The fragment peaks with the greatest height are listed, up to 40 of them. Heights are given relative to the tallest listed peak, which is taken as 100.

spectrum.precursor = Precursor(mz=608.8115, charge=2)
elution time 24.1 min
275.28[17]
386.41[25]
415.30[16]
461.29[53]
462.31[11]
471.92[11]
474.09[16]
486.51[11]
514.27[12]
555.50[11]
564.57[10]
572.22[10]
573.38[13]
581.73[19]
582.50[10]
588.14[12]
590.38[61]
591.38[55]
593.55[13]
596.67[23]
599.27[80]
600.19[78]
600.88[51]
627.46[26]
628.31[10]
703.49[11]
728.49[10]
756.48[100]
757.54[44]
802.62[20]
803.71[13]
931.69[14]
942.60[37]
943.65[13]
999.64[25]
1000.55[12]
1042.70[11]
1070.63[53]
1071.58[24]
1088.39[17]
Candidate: REEVLEE[+57.0215]GAK
Estimated confidence: 90%
Backbone bonds with an ion: 8 of 9
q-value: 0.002
Taxon: Mus musculus
Order not shown by the fragments: R1-E2
Interpreted peaks: 275.28 y3 +GAK | 461.29 y4 +E[+57.0215] | 590.38 y5 +E | 703.49 y6 +L | 802.62 y7 +V | 931.69 y8 +E | 415.30 b3 +REE | 514.27 b4 +V | 627.46 b5 +L | 756.48 b6 +E | 942.60 b7 +E[+57.0215] | 471.92 b7++ | 999.64 b8 +G | 1070.63 b9 +A | 573.38 y5-NH3 | 728.49 a6 | 1042.70 y9-H2O or a9 | 462.31 y4 isotope | 628.31 b5 isotope | 757.54 b6 isotope | 803.71 y7 isotope | 943.65 b7 isotope | 1000.55 b8 isotope | 1071.58 b9 isotope

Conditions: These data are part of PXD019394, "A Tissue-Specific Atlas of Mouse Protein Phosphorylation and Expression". Organism(s): Mus musculus. Sample conditions: run type: fraction series; material: brain; extract: whole proteome, in-gel tryptic digest; fraction: 1. Digestion enzyme: trypsin. These are CID spectra acquired on LTQ Orbitrap. Fragment tolerance: 0.5 m/z.